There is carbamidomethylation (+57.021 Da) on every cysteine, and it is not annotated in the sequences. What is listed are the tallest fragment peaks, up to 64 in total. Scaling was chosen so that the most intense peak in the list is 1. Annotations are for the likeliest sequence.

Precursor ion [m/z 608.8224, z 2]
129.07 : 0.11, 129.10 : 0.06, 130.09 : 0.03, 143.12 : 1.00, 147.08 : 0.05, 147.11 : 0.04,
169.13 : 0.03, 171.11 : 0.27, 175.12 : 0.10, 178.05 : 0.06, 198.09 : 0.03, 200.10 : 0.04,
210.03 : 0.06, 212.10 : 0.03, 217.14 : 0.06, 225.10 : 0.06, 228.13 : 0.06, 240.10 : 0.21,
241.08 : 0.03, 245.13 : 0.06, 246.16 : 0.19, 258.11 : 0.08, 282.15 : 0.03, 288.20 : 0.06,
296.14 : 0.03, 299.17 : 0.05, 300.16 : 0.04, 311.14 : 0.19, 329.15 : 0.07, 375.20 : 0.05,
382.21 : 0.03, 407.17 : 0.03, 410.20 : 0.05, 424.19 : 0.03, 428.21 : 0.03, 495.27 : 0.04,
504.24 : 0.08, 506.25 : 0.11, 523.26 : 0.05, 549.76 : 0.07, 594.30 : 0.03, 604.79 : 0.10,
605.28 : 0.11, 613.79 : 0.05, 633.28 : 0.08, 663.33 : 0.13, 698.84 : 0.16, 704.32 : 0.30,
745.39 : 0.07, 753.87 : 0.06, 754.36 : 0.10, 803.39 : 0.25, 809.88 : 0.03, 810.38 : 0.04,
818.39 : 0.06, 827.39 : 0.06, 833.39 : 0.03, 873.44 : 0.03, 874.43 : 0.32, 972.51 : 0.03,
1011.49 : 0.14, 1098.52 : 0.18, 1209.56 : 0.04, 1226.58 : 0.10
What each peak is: y1 +R = 175.12, y2 +I = 288.20, y7 = 745.39, y8 +Q = 873.44, y9 +V = 972.51, b2 +IM = 245.13, a2 = 217.14
Potential peptides:
1. IMVQSASPDIR: 0.90
PTMs: none
Calculated mass: 1215.6282 Da
Error: +1.7 ppm
Matched intensity: 7%
Bond coverage: 5 of 10
Taxon: Homo sapiens
Neutral mass: 1215.630 Da
Further peaks fit a co-eluting peptide: GIEQAVQSHAVAEEEAR, charge 3, m/z 608.64; its peaks: b2 = 171.11, y2 = 246.16, b3 = 300.16, y3 = 375.20, b4 = 428.21, y4 = 504.24, y5 = 633.28, y6 = 704.32, y7 = 803.39, y8 = 874.43, y9 = 1011.49, y10 = 1098.52, y11 = 1226.58

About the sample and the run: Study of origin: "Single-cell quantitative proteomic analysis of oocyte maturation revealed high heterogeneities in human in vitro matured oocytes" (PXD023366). The biological material was derived from Homo sapiens. Single-cell label-free proteomics compared human oocytes at the germinal vesicle (immature) stage with metaphase II oocytes matured in vitro or in vivo, to describe protein changes during maturation and heterogeneity of in vitro matured oocytes. Several oocytes were often taken from the same donor. Sample details: material: oocyte (single cell); time: germinal vesicle stage; treatment: none (immature). Digestion: trypsin. Precursors were fragmented using HCD; instrument: Q Exactive HF.